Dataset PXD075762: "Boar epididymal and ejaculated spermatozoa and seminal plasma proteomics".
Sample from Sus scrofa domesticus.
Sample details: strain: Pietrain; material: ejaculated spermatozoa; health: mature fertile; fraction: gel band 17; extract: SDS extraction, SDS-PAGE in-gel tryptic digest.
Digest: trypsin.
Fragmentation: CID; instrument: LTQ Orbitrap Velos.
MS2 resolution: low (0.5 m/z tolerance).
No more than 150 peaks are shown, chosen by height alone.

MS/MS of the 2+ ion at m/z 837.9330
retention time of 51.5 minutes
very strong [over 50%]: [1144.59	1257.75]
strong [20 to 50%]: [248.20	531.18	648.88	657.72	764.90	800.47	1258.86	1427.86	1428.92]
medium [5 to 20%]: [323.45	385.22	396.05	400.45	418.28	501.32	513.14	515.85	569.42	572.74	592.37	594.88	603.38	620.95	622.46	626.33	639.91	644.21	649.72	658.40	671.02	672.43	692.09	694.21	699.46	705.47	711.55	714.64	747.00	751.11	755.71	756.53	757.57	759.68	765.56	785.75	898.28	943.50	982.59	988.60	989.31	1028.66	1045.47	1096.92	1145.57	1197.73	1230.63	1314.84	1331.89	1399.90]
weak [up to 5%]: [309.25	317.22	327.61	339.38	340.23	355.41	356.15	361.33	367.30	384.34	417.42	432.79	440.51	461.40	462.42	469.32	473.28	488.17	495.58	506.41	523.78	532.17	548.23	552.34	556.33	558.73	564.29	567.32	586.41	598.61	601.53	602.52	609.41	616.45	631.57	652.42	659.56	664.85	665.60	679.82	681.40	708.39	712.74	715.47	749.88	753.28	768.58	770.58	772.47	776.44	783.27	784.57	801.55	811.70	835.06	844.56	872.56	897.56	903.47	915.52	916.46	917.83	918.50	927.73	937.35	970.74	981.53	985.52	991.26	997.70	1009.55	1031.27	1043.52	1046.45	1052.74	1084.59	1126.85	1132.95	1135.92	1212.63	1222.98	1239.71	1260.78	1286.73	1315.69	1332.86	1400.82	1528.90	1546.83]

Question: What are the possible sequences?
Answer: {"TGNAGSRLAC[Carbamidomethyl]GVIGITQ": 0.99}

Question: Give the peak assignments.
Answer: 248.20 -> y(2), 361.33 -> y(3), 418.28 -> y(4), 918.50 -> y(9), 1331.89 -> y(13), 988.60 -> b(10), 1045.47 -> b(11), 1144.59 -> b(12), 1257.75 -> b(13), 1427.86 -> b(15), 714.64 -> b(15)++, 1528.90 -> b(16), 764.90 -> b(16)++, 626.33 -> b(7)-H2O, 1239.71 -> b(13)-H2O, 616.45 -> a(7), 1046.45 -> b(11) M+1, 1145.57 -> b(12) M+1, 1258.86 -> b(13) M+1, 1332.86 -> y(13) M+1, 1428.92 -> b(15) M+1

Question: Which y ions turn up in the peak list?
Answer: y2, y3, y4, y9 and y13.